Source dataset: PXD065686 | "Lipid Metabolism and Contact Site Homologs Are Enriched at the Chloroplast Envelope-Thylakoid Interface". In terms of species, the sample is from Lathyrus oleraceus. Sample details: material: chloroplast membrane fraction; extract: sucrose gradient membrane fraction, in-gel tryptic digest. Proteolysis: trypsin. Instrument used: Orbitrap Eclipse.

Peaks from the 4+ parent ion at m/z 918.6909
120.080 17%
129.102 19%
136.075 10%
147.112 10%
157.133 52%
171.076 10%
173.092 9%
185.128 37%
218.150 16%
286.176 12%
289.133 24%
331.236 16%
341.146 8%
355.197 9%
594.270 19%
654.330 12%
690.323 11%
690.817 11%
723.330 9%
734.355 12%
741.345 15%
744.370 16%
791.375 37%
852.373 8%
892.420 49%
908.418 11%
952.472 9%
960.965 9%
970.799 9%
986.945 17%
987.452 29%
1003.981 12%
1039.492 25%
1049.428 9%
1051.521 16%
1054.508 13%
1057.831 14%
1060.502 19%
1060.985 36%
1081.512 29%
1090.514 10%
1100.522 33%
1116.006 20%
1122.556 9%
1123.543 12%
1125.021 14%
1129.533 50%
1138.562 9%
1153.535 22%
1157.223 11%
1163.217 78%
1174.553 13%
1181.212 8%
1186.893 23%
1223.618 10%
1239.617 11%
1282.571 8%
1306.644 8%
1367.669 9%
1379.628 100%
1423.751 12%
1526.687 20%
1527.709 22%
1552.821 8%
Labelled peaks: 147.112 y1 +K; 218.150 y2 +A; 331.236 y3 +L; 734.355 y6 +C(+57.02)QD; 791.375 y7 +G; 892.420 y8 +T; 1039.492 y9 +F; 1153.535 y10 +N; 1282.571 y11 +E; 1379.628 y12 +P; 690.323 y12 2+; 1526.687 y13 +F; 986.945 y17 2+; 1060.502 y18 2+ +F; 185.128 b2 +LA; 286.176 b3 +T; 1223.618 b12; 1423.751 b14 +TV; 129.102 y1-H2O; 1116.006 y19-NH3 2+; 355.197 b4-H2O; 744.370 b8-H2O; 1306.644 b13-H2O; 654.330 b13-NH3 2+; 157.133 a2; 173.092 internal AT; 289.133 internal C(+57.02)K; 341.146 internal PEN; 120.080 immonium F; 136.075 immonium Y; 987.452 y17 2+ 13C
Ranked matches: {"LATSGANFARAYTVQFGTC(+57.02)KFPENFTGC(+57.02)QDLAK with an M+1 precursor": "probable, 90%"}
Modified residues: carbamidomethylation on C19 and carbamidomethylation on C28
Formula: C162H244N44O50S2
Backbone bonds with an ion: 17 of 32
Precursor neutral mass: 3670.734 Da (M+1 peak)
Stretches of unproven order: L1-A2, S4-Y12, T13-V14, G17-K20, C28-D30